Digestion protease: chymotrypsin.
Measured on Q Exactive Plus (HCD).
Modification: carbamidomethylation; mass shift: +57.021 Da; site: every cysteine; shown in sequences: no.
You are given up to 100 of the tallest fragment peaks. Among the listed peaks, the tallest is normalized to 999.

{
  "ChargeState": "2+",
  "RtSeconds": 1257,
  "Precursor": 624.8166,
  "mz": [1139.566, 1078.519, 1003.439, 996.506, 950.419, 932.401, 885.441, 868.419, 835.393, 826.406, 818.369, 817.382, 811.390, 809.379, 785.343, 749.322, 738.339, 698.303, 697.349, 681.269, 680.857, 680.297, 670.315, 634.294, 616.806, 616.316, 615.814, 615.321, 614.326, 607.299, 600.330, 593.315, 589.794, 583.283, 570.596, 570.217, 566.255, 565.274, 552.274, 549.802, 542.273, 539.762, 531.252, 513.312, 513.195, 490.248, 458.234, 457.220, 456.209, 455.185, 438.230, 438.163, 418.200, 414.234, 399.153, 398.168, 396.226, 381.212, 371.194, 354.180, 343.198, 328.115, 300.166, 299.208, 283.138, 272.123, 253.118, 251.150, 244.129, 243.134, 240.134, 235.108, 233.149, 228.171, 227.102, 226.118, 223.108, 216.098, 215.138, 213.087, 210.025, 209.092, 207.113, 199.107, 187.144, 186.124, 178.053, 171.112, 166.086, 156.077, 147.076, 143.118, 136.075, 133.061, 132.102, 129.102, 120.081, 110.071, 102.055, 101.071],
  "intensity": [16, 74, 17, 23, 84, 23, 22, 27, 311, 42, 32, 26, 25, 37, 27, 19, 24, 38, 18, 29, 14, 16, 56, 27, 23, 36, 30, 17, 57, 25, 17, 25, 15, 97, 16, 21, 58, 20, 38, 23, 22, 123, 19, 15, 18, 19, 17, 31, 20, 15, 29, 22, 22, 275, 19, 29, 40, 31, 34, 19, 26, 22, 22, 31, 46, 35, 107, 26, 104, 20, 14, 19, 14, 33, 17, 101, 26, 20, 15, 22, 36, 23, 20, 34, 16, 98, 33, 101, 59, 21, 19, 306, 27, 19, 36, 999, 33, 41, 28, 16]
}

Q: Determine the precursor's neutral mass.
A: 1247.619 Da, which is the difference m/z − 1.00728 multiplied by 2.

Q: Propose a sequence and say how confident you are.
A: AVKDPDANGKSF (very strong, 99%)

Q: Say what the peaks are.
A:
y_8: 835.393
a_2: 143.118
b_4: 414.234
y_10(2+): 539.762
y_2: 253.118
b_2: 171.112
internal-PDANGK: 583.283
y_9: 950.419
y_10: 1078.519
y_1: 166.086
b_4-H2O: 396.226
y_5: 552.274
p-H2O(2+) isotope: 616.316
Imm-F: 120.081
y_8-NH3: 818.369
b_3: 299.208
y_3: 381.212
p-H2O(2+): 615.814
internal-PDAN: 398.168
y_4: 438.230
b_9: 868.419
internal-VKD: 343.198
y_8-H2O: 817.382
b_8: 811.390
y_7: 738.339
y_9-H2O: 932.401
b_10: 996.506
internal-DPD: 328.115
internal-NGK: 300.166
b_11(2+): 542.273
y_8(2+): 418.200
internal-KDPD: 456.209
y_10-NH3(2+): 531.252
y_2-H2O: 235.108
internal-DPDA: 399.153
b_10-NH3(2+): 490.248
b_7: 697.349
internal-PDANG: 455.185

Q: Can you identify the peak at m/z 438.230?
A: The signal at m/z 438.230 corresponds to y_4, namely the last 4 residues (GKSF), charge 1+.